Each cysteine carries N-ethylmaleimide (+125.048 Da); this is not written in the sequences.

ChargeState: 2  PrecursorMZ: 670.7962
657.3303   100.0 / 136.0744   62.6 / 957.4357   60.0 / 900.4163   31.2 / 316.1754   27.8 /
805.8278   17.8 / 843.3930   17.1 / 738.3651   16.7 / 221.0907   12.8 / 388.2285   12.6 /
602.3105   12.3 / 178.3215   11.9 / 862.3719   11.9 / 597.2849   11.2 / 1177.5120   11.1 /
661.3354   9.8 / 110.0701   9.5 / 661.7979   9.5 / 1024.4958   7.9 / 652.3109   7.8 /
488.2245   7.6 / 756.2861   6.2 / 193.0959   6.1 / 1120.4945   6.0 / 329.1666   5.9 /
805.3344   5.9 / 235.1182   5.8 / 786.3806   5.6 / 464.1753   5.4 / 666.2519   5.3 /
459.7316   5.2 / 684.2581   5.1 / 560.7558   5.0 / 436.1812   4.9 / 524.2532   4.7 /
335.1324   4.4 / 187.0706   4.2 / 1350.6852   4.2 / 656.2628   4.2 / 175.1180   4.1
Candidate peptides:
  YGYGGGEPGDAAAR	99%
Precursor mass error: -1.1 ppm
Explained intensity: 64%
Bond coverage: 9 of 13
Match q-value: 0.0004
Measured neutral mass: 1339.578 Da
Residues whose order the peaks leave open: P8-D10
Labelled peaks:
- 136.0744: imm. Y
- 175.1180: y1+
- 187.0706: int GE
- 193.0959: a2+
- 221.0907: b2+
- 329.1666: y7++
- 335.1324: int GYGG
- 388.2285: y4+
- 560.7558: y12++
- 656.2628: a7+
- 657.3303: y7+
- 666.2519: b7-H2O+
- 684.2581: b7+
- 786.3806: y8+
- 843.3930: y9+
- 900.4163: y10+
- 957.4357: y11+
- 1120.4945: y12+
- 1177.5120: y13+

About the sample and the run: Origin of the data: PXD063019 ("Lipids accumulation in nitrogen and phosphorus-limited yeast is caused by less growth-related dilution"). Organisms in this study: Yarrowia lipolytica and Rhodotorula toruloides. The sample: strain: IFO0880; material: cells; method: label-free data-dependent acquisition, Orbitrap Fusion Lumos. Digestion was done with trypsin. Precursor fragmentation: HCD.